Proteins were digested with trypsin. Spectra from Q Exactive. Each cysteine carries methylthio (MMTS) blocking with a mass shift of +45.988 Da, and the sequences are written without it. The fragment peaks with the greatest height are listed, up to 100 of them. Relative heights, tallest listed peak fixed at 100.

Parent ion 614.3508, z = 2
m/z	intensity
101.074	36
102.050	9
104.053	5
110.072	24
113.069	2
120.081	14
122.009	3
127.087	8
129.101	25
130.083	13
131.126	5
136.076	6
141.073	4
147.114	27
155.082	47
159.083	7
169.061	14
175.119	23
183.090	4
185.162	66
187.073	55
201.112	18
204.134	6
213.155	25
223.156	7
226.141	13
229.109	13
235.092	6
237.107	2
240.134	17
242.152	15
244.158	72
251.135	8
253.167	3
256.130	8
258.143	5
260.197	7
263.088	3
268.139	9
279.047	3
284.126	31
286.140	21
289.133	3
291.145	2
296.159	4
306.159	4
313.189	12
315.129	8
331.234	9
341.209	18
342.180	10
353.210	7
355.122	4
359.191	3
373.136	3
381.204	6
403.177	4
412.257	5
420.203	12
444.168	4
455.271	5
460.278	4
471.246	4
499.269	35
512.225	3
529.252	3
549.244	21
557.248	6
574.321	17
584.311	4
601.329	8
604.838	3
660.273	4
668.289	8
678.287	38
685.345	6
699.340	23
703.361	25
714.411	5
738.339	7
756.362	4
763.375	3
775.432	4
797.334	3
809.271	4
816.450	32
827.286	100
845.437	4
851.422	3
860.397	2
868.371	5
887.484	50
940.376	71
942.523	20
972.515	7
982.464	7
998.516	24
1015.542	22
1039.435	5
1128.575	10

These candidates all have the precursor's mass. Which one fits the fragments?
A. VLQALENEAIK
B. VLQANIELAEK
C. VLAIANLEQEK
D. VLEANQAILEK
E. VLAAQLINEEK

Best fit: A
Tally of matched b and y ions: 10 for A, 6 for B, 2 for C, 2 for D and 2 for E.

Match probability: 99%
Fragment ions: y1-H2O (129.101); y1 (147.114); a2 (185.162); y2 (260.197); int. LQA (313.189); int. NEA (315.129); y3 (331.234); int. ENE-H2O (355.122); int. ENE (373.136); b4 (412.257); y4 (460.278); y9-H2O^2 (499.269); y5 (574.321); y6-H2O (685.345); y6 (703.361); y7 (816.450); y8 (887.484); y9-NH3 (998.516); y9 (1015.542)